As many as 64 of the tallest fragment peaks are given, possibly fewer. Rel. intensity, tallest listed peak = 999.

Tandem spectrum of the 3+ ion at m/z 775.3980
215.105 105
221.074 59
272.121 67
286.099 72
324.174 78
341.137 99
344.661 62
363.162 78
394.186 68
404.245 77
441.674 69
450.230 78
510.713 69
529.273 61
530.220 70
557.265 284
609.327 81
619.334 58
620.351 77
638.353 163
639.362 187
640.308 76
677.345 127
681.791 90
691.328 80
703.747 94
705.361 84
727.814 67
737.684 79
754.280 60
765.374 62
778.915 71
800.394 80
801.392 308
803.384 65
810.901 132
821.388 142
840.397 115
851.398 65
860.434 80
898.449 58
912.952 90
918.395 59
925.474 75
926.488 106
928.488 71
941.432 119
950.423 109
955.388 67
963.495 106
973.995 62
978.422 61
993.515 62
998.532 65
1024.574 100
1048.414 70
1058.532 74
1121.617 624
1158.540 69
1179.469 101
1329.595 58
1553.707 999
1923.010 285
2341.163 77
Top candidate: VDSTPGPAAYMLPVVMGPHTVGK
Est. probability: 90%
Monoisotopic mass: 2323.1705 Da
Mass error: +0.7 ppm
Explained intensity: 23%
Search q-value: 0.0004
From protein: Ciliary microtubule associated protein 1A (Cimap1a, Q920N1)
Protein's organism: Mus musculus
Measured neutral mass: 2323.172 Da
Stretches of unproven order: V1-D2, S3-G6, P7-L12, V15-G17, P18-H19, T20-K23
Labelled peaks: 215.105 = b2 | 404.245 = y4 | 557.265 = b6 | 609.327 = y12-NH3 2+ | 620.351 = y6-H2O | 638.353 = y6 | 925.474 = y9 | 941.432 = b10-H2O | 1024.574 = y10 | 1121.617 = y11

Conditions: Sample origin: Mus musculus. Sample conditions: material: sperm from caudal epididymis; time: 8 weeks old; multiplexed genotypes: Tmem232 knockout and wild type. Proteolytic enzyme: trypsin. Spectra from timsTOF Pro. These are deconvoluted peaks, so an ion of higher charge, the precursor included, can appear at its 1+ m/z.